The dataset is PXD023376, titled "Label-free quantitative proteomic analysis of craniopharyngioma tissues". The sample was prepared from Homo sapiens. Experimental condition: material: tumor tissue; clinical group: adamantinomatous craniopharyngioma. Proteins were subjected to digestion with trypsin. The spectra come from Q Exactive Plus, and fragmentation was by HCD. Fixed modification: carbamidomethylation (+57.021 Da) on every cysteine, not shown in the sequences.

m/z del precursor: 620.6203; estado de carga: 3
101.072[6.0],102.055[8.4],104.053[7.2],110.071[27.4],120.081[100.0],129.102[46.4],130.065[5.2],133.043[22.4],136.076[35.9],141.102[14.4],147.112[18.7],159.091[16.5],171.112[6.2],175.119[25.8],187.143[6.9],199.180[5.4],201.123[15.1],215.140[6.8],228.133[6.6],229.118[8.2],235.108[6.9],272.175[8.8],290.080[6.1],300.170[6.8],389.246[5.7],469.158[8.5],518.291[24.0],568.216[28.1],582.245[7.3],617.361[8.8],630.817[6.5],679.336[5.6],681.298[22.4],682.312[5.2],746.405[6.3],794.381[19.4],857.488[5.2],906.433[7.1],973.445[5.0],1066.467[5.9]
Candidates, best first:
* (+42.01)-MEHQLLCCEVETIR (prob. 0.99)
Molecular formula: C76H126N22O26S3
Theoretical neutral mass: 1858.8376 Da
Cleavages seen: 9 of 13
From protein: G1/S-specific cyclin-D1 (CCND1, P24385)
Location: 1-14
Organism: Homo sapiens
Order not fixed by the main ion series: M1-Q4, T12-I13
Marked peaks: 101.072: imm Q; 102.055: imm E; 104.053: imm M; 110.071: imm H; 133.043: imm C(cam); 175.119: y1; 389.246: y3; 518.291: y4; 568.216: b4; 617.361: y5; 681.298: b5; 746.405: y6; 794.381: b6; 906.433: y7; 1066.467: y8